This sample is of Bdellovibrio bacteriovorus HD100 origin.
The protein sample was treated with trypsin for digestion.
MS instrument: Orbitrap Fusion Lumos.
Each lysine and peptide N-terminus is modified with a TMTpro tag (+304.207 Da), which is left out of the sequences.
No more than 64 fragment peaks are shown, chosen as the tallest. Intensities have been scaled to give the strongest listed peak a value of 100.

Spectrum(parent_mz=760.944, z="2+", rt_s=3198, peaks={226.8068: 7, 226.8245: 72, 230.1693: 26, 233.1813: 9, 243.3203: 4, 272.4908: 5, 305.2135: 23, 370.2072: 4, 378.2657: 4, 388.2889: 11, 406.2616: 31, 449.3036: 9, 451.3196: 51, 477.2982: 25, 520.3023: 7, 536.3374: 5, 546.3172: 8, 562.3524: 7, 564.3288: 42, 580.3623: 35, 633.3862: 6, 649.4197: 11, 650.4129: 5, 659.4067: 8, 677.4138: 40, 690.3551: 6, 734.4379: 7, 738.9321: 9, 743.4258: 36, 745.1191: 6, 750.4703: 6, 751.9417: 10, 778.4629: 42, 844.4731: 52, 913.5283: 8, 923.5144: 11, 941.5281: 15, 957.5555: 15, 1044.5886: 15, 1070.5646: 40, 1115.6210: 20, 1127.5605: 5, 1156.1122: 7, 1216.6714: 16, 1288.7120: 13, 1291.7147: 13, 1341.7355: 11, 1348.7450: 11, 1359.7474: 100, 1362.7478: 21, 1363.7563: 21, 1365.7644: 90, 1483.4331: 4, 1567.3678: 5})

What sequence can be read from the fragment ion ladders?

With m/z 760.944 and charge 2+, the precursor has a neutral mass of 1519.873 Da.

The y ladder begins at 19.018 (water plus a proton) and is read from the C-terminus:
y1 451.3196: +432.3018 = K(+304.21)
y2 580.3623: +129.0427 = E
y3 743.4258: +163.0635 = Y
y4 844.4731: +101.0473 = T
y5 957.5555: +113.0824 = L/I
y6 1044.5886: +87.0331 = S
y7 1115.6210: +71.0324 = A
MH+ - last y ion: 405.26 = T with the terminal +304.21

With a proton (1.007) as the starting point, the b ladder from the N-terminus reads:
b1 406.2616: +405.2543 = T with the terminal +304.21
b2 477.2982: +71.0366 = A
b3 564.3288: +87.0306 = S
b4 677.4138: +113.0850 = L/I
b5 778.4629: +101.0491 = T
b6 941.5281: +163.0652 = Y
b7 1070.5646: +129.0365 = E
Difference between MH+ less water and the last b ion: 432.31 = K(+304.21)

The peptide TASLTYEK is the match, with a theoretical mass of 1519.874 Da. The mass differences alone cannot distinguish L from I.

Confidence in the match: confident, 99%
Identified fragments: 844.47 (y4), 451.32 (y1), 564.33 (b3), 778.46 (b5), 677.41 (b4), 1070.56 (b7), 743.43 (y3), 580.36 (y2), 406.26 (b1), 477.30 (b2), 305.21 (tag ion), 1115.62 (y7), 941.53 (b6), 957.56 (y5), 1044.59 (y6), 649.42 (a4), 923.51 (b6-H2O), 751.94 (prec-H2O++), 449.30 (a2), 913.53 (a6), 546.32 (b3-H2O), 659.41 (b4-H2O), 562.35 (y2-H2O), 750.47 (a5), 536.34 (a3), 378.27 (a1)